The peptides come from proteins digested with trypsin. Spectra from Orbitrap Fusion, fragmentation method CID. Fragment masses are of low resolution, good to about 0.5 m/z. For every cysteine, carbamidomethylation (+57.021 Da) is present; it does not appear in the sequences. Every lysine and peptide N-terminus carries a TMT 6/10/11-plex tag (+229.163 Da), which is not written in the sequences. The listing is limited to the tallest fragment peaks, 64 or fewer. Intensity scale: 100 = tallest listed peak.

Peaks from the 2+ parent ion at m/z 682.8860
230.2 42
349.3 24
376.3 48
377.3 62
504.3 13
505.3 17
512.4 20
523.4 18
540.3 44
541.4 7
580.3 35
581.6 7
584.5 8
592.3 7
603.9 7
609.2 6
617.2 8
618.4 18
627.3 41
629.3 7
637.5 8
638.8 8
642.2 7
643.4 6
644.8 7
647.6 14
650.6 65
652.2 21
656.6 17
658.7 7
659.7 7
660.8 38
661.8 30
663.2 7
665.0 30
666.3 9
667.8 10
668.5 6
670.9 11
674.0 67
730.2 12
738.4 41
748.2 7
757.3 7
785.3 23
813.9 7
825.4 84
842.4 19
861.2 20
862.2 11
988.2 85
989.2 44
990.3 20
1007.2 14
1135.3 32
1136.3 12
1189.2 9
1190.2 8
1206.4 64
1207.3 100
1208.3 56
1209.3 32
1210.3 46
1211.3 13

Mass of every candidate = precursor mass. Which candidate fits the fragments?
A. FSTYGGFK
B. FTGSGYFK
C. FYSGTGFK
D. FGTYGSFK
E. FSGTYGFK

C, that is, FYSGTGFK. Matched b and y ions stand at 9 for A, 6 for B, 11 for C, 7 for D and 8 for E.

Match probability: 0.99
Interpreted peaks: a(1) (349.3); y(1) (376.3); b(1) (377.3); y(2)-H2O (505.3); a(2) (512.4); y(2) (523.4); b(2) (540.3); b(2) isotope (541.4); y(3) (580.3); b(3)-H2O (609.2); b(3) (627.3); y(4)-H2O (663.2); b(4)-H2O (666.3); prec-H2O++ (674.0); y(5) (738.4); a(5) (757.3); b(5) (785.3); y(6) (825.4); b(6) (842.4); y(7) (988.2); y(7) isotope (989.2)